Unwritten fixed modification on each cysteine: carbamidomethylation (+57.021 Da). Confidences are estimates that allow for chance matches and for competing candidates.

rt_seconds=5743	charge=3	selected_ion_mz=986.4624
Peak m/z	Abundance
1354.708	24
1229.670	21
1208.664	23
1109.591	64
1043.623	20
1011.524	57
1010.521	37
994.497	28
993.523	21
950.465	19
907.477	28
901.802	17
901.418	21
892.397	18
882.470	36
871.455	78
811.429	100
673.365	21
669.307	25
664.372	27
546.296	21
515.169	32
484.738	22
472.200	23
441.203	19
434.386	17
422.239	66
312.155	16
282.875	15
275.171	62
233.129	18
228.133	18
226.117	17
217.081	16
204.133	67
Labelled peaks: y_7 (811.429); y_2 (204.133); y_4 (422.239); y_10 (1109.591); y_3 (275.171); y_9 (1010.521); y_8 (882.470); b_6-H2O (515.169); y_6 (664.372); int(PVDELD) (669.307); y_11 (1208.664); y_10-H2O^2 (546.296); int(VQ) (228.133); int(PVD) (312.155); int(DT) (217.081)
Putative IDs:
1) DASDGSPVDELDTSSGTDVVQAFEIFAGK, probability 0.90
Calculated monoisotopic mass: 2956.3462 Da
Precursor mass error: +6.5 ppm
Bond coverage: 9 of 28
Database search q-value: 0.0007
Precursor neutral mass: 2956.365 Da
Residues whose order the peaks leave open: D1-D18, E24-I25, G28-K29

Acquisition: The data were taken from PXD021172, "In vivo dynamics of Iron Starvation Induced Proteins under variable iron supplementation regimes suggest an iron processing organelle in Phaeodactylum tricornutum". Sampled organism(s): Phaeodactylum tricornutum. Sample conditions: material: cells. Enzyme used for proteolysis: trypsin. Acquisition was done on Q Exactive Plus.